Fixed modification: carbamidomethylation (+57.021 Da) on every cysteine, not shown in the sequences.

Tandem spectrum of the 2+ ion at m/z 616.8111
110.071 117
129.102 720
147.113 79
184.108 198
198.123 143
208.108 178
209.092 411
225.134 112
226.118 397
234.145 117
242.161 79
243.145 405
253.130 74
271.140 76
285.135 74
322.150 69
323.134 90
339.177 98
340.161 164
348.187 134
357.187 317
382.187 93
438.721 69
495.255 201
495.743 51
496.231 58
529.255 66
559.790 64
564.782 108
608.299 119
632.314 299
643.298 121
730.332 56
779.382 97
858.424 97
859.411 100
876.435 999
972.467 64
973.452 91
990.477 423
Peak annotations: 110.071 -> immonium H | 129.102 -> y1-H2O | 147.113 -> y1 | 225.134 -> b2-H2O | 226.118 -> b2-NH3 | 234.145 -> y2 | 243.145 -> b2 | 285.135 -> int. FH | 339.177 -> b3-H2O | 340.161 -> b3-NH3 | 348.187 -> y3 | 357.187 -> b3 | 382.187 -> int. PFH | 438.721 -> y7 2+ | 495.255 -> y4 | 495.743 -> y8 2+ | 496.231 -> int. NPFH | 529.255 -> int. PFHF | 559.790 -> y9 2+ | 608.299 -> prec-NH3 2+ | 632.314 -> y5 | 643.298 -> int. PFHFN | 730.332 -> int. PFHFNS | 779.382 -> y6 | 858.424 -> y7-H2O | 859.411 -> y7-NH3 | 876.435 -> y7 | 972.467 -> y8-H2O | 973.452 -> y8-NH3 | 990.477 -> y8
Potential peptides:
1. NKNPFHFNSK 99%
PTMs: none; Formula: C56H81N17O15; Calculated mass: 1231.6098 Da; Precursor error: -1.7 ppm; Intensity explained: 80%; Backbone bonds with an ion: 9 of 9

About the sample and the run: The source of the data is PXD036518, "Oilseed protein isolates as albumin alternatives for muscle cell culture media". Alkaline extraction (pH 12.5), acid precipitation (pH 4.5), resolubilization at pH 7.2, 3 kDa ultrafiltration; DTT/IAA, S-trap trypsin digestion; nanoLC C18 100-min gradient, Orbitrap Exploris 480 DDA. Protease for the digest: trypsin. Spectra from Orbitrap Exploris 480, fragmentation method HCD.